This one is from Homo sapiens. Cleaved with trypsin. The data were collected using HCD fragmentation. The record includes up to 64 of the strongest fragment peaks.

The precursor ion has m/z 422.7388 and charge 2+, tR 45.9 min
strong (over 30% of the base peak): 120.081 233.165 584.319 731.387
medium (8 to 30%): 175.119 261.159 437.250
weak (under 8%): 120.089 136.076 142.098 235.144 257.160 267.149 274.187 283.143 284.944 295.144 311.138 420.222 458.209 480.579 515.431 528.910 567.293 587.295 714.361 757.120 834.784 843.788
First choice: IFFYVR (confident, 99%)
Explained intensity: 95%
Bond coverage: 5 of 5
Protein's organism: Homo sapiens
Precursor neutral mass: 843.463 Da
Residues the ladder does not order: none
Fragment assignments: immonium F 120.081, immonium Y 136.076, y1 175.119, a2 233.165, y2-NH3 257.160, b2 261.159, internal FF-CO 267.149, y2 274.187, internal FY-CO 283.143, internal FF 295.144, internal FY 311.138, y3-NH3 420.222, y3 437.250, internal FFY 458.209, y4-NH3 567.293, y4 584.319, y5-NH3 714.361, y5 731.387